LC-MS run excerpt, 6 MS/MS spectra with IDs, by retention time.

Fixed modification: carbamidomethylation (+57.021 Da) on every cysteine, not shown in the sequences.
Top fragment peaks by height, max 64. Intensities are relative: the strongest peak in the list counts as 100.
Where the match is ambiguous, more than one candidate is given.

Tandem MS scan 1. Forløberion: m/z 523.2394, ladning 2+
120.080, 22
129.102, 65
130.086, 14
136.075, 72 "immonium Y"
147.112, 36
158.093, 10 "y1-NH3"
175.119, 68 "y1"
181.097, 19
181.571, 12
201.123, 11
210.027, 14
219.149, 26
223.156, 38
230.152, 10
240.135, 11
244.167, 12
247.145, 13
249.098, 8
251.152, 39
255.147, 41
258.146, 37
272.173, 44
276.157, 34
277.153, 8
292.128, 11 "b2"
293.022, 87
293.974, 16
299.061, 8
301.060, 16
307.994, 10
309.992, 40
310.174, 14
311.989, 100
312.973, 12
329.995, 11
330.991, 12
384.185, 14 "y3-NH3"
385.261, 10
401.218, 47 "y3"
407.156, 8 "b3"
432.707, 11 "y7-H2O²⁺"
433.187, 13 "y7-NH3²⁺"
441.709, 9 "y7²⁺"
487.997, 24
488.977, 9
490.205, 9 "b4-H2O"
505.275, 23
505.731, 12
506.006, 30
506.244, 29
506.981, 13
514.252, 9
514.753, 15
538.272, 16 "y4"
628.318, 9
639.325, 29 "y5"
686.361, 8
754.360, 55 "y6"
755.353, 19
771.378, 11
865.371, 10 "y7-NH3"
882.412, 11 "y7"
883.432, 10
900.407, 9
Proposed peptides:
1. YQDTHPER - 99%
Protein match: Mannose-1-phosphate guanylyltransferase regulatory subunit alpha (GMPPA, Q96IJ6)
Residues: 265-272

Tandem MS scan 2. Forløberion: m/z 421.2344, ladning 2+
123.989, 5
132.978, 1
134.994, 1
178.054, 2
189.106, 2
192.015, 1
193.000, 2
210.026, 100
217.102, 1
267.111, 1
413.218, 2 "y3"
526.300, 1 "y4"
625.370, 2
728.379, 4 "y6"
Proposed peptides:
1. LMALEHK - 90%
Protein match: Chromodomain-helicase-DNA-binding protein 6 (CHD6, Q8TD26)
Residues: 616-622

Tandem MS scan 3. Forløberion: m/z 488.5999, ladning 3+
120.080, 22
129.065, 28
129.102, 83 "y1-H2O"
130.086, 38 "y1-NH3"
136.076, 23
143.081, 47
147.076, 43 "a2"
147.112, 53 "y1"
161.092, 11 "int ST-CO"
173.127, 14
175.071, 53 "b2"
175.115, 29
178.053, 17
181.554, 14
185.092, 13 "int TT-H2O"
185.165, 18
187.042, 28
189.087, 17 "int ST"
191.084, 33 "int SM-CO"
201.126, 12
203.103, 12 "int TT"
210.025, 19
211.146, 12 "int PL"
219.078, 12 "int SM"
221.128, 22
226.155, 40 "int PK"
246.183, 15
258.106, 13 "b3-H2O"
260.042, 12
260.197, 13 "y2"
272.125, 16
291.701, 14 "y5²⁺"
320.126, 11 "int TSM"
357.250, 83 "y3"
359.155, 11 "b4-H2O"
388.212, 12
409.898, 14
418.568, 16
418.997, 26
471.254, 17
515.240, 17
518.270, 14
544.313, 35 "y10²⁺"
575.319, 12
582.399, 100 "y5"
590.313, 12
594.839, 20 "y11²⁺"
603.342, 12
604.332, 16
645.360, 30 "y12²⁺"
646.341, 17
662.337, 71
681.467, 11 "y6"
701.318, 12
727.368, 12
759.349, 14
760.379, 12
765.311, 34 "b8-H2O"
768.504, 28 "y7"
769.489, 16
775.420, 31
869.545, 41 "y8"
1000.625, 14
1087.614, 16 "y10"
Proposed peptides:
1. SSTTSMTSVPKPLK - 99%
Protein match: 26S proteasome non-ATPase regulatory subunit 2 (PSMD2, Q13200)
Residues: 84-97

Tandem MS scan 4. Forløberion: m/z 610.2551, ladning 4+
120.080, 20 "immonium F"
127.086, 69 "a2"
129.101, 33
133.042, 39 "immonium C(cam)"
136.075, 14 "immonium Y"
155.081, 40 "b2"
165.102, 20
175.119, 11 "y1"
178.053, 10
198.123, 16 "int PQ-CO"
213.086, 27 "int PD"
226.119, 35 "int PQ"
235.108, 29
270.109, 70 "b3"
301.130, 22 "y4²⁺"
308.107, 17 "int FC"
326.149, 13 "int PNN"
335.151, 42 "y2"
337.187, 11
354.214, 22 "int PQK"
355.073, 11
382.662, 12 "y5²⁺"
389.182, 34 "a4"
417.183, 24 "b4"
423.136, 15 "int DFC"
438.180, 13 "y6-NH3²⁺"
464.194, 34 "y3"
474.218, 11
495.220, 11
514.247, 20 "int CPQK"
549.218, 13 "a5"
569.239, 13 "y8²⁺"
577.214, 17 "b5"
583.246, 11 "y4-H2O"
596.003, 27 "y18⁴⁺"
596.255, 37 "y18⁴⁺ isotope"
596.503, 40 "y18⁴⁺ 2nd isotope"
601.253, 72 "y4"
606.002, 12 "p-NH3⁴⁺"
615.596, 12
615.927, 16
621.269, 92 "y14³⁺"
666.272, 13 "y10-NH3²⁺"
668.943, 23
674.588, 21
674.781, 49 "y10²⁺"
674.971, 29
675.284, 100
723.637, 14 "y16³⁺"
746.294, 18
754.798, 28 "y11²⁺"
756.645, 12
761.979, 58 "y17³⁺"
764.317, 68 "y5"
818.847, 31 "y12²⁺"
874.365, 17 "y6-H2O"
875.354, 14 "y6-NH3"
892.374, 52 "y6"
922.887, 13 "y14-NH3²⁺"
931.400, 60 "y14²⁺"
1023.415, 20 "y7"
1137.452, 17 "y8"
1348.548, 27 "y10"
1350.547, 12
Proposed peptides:
1. GPDFCPQKCPNNMQYHECR - 99%
Protein match: Mucin-5AC (MUC5AC, P98088)
Residues: 330-348

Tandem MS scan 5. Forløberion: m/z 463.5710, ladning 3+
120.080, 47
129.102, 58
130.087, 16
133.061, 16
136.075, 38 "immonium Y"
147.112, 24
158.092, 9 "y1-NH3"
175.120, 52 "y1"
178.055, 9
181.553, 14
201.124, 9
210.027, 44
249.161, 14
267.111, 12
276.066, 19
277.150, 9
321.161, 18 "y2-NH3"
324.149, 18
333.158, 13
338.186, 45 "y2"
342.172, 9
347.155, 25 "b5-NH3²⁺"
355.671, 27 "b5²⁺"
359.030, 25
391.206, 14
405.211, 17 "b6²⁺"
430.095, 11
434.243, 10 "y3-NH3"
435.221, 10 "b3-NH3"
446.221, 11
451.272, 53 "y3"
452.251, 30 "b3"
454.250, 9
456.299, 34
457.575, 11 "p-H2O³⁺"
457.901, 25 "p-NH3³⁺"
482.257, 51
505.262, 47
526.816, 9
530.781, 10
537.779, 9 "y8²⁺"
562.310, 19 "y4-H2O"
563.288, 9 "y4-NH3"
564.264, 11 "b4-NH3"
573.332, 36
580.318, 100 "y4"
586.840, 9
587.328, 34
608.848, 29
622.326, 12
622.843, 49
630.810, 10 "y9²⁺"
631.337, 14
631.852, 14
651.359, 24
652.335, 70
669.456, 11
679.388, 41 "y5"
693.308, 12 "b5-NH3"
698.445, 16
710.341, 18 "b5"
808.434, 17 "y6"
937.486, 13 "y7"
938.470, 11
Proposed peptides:
1. KWHEEVEIYR - 99%
Protein match: Apolipoprotein A-I (APOA1, P15497)
Residues: 130-139

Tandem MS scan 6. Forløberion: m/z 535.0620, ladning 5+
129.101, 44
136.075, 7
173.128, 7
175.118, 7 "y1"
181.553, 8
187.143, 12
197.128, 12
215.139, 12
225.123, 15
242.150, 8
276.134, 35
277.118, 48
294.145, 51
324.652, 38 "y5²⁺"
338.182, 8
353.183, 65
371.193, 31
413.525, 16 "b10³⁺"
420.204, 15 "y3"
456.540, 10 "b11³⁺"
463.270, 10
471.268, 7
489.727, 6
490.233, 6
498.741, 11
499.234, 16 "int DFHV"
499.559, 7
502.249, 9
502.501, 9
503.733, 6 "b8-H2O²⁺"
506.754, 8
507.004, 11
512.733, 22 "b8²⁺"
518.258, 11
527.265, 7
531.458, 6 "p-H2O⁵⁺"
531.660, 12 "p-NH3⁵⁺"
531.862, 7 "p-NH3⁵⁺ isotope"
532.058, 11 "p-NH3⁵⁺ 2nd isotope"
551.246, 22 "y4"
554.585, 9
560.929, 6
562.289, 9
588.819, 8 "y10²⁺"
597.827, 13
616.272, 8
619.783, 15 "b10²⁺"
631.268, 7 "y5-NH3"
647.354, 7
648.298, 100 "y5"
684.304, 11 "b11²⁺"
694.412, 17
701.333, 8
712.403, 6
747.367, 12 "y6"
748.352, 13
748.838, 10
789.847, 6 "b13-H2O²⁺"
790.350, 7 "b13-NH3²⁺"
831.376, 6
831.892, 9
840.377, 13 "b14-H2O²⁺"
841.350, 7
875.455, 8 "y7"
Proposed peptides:
1. HTTERDFHVDEQTTVKVPMMNR - 90%
Protein match: Alpha-1-antiproteinase (SERPINA1, P34955)
Residues: 224-245

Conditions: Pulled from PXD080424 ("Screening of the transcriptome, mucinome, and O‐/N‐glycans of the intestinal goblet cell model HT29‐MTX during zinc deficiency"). Taxon: Homo sapiens. Digestion: trypsin. For these measurements the instrument was Orbitrap Eclipse and fragmentation was done by HCD.